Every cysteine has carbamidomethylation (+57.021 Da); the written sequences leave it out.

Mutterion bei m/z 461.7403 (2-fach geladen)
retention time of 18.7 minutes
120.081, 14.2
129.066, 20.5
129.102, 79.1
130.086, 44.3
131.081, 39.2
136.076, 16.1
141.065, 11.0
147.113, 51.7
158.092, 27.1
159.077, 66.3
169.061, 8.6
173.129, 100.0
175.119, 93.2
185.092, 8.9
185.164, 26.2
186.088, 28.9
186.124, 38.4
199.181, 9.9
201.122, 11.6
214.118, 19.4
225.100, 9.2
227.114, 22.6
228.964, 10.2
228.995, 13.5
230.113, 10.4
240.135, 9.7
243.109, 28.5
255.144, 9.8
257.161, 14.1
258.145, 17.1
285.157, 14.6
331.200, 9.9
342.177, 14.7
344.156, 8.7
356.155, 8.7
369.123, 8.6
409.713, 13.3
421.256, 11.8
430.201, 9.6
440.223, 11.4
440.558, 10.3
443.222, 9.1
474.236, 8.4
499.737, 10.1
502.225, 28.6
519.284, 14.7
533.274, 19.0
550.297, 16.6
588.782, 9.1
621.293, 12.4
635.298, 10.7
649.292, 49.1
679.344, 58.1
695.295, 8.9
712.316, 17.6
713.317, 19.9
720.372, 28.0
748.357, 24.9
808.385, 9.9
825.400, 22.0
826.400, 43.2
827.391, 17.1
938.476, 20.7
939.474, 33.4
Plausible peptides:
* SREEFVR, confident
Modifications: none
Molecular formula: C39H63N13O13
Share of listed intensity explained: 29%
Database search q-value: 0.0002
Stretches of unproven order: S1-R2
Peak identities: 120.081 [imm. F] | 158.092 [y1-NH3] | 175.119 [y1] | 227.114 [b2-NH3] | 257.161 [y2-NH3] | 356.155 [b3-NH3] | 409.713 [y6-NH3²⁺] | 421.256 [y3] | 502.225 [b4] | 533.274 [y4-NH3] | 550.297 [y4] | 649.292 [b5] | 679.344 [y5] | 720.372 [a6] | 748.357 [b6]

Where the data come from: Sample details: organism: Metallosphaera javensis; material: whole cells; treatment: none (host monoculture). Cleaved with trypsin. Mass spectrometer: Orbitrap Exploris 480. Fragmentation method: HCD.